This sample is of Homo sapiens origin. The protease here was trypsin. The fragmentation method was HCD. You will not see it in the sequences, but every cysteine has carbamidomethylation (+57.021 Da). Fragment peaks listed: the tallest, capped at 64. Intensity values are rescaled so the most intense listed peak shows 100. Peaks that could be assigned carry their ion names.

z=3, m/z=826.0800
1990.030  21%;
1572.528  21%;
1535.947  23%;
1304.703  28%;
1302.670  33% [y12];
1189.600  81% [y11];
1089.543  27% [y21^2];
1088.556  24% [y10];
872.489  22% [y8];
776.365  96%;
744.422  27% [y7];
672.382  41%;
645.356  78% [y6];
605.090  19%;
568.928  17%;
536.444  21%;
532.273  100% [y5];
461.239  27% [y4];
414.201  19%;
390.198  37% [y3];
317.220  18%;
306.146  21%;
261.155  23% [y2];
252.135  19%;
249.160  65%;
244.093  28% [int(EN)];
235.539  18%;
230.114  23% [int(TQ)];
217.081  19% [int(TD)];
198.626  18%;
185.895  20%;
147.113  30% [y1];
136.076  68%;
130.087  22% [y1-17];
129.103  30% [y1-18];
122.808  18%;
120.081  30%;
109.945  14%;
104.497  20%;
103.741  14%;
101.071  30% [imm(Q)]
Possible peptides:
1. EAPATQASSTTQLTDTQVLAAENK selected as M+1	90%
Modifications: none; Molecular formula: C102H171N29O42; Bond coverage: 12 of 23; Protein match: Melanoma-associated antigen D2 (MAGED2, Q9UNF1); Residues: 77-100; Organism: Homo sapiens; Order not fixed by the main ion series: E1-P3, A4-Q12, D15-T16